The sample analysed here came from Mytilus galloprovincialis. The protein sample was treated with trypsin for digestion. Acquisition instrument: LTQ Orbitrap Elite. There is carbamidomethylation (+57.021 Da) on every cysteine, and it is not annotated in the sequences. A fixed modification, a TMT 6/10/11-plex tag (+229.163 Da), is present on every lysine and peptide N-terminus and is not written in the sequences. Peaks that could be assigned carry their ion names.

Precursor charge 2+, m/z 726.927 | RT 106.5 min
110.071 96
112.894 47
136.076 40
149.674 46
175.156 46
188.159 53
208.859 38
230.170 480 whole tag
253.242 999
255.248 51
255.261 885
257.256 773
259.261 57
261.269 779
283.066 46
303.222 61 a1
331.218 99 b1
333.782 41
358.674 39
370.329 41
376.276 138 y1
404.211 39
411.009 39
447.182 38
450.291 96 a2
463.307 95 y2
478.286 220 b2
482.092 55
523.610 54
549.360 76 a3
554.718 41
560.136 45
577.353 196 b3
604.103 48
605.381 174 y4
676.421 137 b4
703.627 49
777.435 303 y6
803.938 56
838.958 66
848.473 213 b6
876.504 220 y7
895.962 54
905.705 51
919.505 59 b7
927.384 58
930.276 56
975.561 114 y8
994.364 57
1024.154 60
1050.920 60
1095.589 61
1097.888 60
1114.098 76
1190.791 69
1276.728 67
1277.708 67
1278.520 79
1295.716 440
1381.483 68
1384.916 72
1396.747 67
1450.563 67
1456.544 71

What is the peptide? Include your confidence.
  TFVVGDAASK 99%